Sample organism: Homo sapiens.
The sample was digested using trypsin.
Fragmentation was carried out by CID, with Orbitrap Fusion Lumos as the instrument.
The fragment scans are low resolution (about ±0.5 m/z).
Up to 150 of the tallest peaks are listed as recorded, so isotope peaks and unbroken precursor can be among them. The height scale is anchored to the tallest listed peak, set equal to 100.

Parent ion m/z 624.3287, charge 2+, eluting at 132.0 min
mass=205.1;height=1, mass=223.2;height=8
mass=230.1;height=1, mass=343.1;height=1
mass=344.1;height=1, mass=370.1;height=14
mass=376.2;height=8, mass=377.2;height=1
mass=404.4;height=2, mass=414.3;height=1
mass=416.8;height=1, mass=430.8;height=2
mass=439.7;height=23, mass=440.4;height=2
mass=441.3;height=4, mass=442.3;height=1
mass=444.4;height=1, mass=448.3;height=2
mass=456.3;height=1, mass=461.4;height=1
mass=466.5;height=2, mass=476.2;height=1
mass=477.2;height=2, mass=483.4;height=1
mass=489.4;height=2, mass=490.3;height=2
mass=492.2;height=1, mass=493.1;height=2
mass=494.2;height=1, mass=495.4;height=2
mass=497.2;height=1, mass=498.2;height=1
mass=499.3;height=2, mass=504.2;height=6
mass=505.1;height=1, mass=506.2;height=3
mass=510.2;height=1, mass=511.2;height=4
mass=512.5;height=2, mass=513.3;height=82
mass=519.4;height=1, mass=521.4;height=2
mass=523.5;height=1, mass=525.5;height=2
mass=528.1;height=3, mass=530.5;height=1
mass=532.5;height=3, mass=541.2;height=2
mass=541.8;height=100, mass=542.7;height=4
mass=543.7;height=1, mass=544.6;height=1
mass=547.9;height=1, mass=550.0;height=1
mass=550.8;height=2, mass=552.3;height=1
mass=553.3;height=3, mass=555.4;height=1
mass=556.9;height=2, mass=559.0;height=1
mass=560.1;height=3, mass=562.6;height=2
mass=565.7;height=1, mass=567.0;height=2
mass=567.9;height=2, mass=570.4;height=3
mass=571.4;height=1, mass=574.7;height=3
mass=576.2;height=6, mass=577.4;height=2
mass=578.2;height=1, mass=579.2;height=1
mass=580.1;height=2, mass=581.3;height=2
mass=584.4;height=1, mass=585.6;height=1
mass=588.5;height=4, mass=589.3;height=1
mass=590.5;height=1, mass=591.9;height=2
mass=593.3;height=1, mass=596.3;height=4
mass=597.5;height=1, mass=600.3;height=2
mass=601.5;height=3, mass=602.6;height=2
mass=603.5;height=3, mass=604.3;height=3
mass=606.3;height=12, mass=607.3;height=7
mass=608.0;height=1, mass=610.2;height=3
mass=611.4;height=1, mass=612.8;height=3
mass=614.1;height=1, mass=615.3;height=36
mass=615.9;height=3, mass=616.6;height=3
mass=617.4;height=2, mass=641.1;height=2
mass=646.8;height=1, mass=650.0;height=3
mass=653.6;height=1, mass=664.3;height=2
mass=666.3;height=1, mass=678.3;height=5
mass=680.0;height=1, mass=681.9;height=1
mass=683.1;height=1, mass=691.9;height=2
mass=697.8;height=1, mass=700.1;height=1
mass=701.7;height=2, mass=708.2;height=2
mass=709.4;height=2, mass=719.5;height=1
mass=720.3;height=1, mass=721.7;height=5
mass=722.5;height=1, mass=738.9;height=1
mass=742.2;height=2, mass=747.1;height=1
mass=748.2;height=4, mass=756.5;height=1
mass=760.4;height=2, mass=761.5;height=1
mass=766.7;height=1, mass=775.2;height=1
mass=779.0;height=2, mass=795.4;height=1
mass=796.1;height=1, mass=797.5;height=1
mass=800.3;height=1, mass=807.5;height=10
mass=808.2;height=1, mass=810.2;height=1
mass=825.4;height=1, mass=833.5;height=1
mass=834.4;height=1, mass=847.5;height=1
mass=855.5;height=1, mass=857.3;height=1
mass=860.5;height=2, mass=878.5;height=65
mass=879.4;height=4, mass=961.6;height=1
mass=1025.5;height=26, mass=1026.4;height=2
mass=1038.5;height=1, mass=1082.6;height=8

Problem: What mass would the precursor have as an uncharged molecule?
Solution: 1246.643 Da, i.e. (m/z − 1.00728) × 2.

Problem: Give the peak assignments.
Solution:
mz,ion
223.2,y2 +GF
370.1,y3 +F
441.3,y4 +A
570.4,y5 +E
506.2,b2 +(tmt)-YL
607.3,b3 +T
678.3,b4 +A
807.5,b5 +E
878.5,b6 +A
1025.5,b7 +F
1082.6,b8 +G
860.5,b6-H2O
615.3,parent-H2O++
442.3,y4 isotope
571.4,y5 isotope
879.4,b6 isotope
1026.4,b7 isotope

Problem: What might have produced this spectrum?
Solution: (tmt)-YLTAEAFGF [99%]

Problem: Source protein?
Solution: Fascin (FSCN1, Q16658), residues 23 to 31.